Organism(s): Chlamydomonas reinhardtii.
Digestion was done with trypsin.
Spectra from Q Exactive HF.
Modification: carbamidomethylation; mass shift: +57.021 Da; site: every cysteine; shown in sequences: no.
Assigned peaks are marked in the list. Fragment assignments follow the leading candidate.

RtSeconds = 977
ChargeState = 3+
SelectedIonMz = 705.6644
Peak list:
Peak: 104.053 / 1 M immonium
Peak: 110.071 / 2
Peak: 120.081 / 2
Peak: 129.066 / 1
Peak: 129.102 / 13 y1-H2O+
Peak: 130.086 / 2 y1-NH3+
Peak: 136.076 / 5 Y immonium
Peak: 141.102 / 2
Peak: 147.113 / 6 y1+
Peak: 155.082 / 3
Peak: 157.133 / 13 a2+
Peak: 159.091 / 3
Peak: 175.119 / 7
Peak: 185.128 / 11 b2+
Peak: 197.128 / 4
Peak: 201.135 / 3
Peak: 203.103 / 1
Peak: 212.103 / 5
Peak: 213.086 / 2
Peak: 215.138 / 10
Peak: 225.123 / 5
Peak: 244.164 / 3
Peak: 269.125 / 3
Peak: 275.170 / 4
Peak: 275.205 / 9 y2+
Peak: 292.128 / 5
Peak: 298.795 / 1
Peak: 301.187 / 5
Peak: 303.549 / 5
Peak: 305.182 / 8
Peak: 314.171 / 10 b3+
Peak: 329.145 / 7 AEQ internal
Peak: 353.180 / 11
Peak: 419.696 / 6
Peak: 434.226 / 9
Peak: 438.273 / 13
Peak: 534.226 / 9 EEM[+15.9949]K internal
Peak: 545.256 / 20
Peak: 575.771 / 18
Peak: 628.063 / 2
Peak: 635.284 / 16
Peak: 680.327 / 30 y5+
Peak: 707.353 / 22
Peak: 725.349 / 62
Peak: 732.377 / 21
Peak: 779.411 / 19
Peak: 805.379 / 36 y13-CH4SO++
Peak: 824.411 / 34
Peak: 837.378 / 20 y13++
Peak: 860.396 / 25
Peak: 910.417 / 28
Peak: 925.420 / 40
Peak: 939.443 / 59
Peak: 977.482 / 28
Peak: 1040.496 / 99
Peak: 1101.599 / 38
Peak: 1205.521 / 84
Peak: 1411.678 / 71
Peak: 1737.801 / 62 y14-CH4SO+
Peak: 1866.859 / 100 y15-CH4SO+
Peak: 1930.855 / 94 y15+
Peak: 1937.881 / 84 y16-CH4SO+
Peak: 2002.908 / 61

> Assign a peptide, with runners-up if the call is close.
{"LAEQAERYDEMVEEM[+15.9949]KK": "90%", "LAEQAERYDEM[+15.9949]VEEMKK": "5%"}

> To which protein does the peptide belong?
14-3-3-like protein (P52908), residues 14 to 30.

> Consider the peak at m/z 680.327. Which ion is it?
m/z 680.327 is assigned as y5+, that is, the last 5 residues (EEMKK), charge 1+.

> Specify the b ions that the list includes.
b2 and b3.